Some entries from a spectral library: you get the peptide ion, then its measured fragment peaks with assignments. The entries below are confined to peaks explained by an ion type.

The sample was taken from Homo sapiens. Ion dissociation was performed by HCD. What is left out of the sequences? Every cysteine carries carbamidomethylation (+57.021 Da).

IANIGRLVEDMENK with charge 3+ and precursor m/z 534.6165
102.055 : 138 = imm. E / 104.053 : 82 = imm. M / 129.102 : 497 = y1-18
130.086 : 176 = y1-17 / 147.113 : 314 = y1 / 157.134 : 613 = a2
171.113 : 61 = internal IG / 185.129 : 459 = b2 / 186.088 : 75 = internal AN
244.129 : 116 = y2-17 / 261.156 : 435 = y2 / 299.171 : 156 = b3
372.187 : 70 = y3-18 / 521.238 : 215 = y4 / 595.796 : 401 = y10^2
636.265 : 76 = y5 / 652.337 : 176 = y11^2 / 700.850 : 129 = y12-17^2
709.359 : 978 = y12^2 / 736.365 : 149 = y13-17^2 / 744.877 : 999 = y13^2
765.305 : 80 = y6
Confidence in the match: 99%

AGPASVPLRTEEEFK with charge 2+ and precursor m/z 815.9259
120.081 : 84 = imm. F / 129.102 : 117 = y1-18 / 130.086 : 80 = y1-17
147.113 : 175 = y1 / 169.097 : 50 = internal PA / 226.118 : 241 = b3
238.118 : 45 = internal PAS-18 / 256.129 : 228 = internal PAS / 269.161 : 111 = a4
294.181 : 353 = y2 / 297.155 : 173 = b4 / 366.176 : 96 = b5-18
384.186 : 91 = b5 / 423.225 : 53 = y3 / 465.245 : 183 = b6-18
483.255 : 59 = b6 / 552.266 : 51 = y4 / 574.801 : 43 = y9^2
667.849 : 54 = y11^2 / 726.378 : 101 = internal PLRTEE / 751.894 : 314 = y13^2
780.407 : 141 = y14^2 / 806.919 : 96 = p-18^2 / 1079.586 : 71 = b11
1130.580 : 94 = y9-18 / 1131.576 : 112 = y9-17 / 1148.594 : 999 = y9
1208.624 : 111 = b12 / 1247.664 : 150 = y10 / 1309.678 : 58 = a13
1334.694 : 221 = y11 / 1337.668 : 352 = b13 / 1405.728 : 82 = y12
1456.745 : 49 = a14 / 1484.737 : 143 = b14
Confidence in the match: 99%

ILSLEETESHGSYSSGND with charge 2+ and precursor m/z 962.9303
136.077 : 87 = imm. Y / 145.062 : 64 = internal GS / 172.073 : 174 = internal GN
173.130 : 184 = internal LS-28 / 175.073 : 65 = internal SS / 199.182 : 999 = a2
201.125 : 225 = internal LS / 227.177 : 757 = b2 / 231.063 : 139 = y2-17
243.136 : 89 = internal LE / 248.090 : 295 = y2 / 259.103 : 98 = internal SGN
288.084 : 127 = y3-17 / 296.199 : 511 = b3-18 / 305.111 : 196 = y3
314.210 : 474 = b3 / 330.169 : 154 = internal SLE / 346.138 : 75 = internal SSGN
375.117 : 273 = y4-17 / 392.144 : 293 = y4 / 409.283 : 168 = b4-18
443.253 : 192 = internal LSLE / 459.212 : 75 = internal SLEE / 461.168 : 69 = y5-18
462.149 : 227 = y5-17 / 479.178 : 208 = y5 / 528.344 : 65 = a5
556.339 : 81 = b5 / 642.236 : 123 = y6 / 758.354 : 65 = b14-18^2
923.354 : 101 = y9 / 1010.387 : 221 = y10 / 1223.451 : 114 = y12-17
1240.484 : 293 = y12 / 1283.619 : 183 = b12 / 1351.519 : 64 = y13-18
1352.489 : 153 = y13-17 / 1369.520 : 215 = y13 / 1428.676 : 85 = b13-18
1446.688 : 162 = b13 / 1498.561 : 236 = y14 / 1515.700 : 70 = b14-18
1516.691 : 103 = b14-18 iso1 / 1611.654 : 60 = y15 / 1681.672 : 142 = y16-17
1698.685 : 260 = y16
Confidence in the match: 99%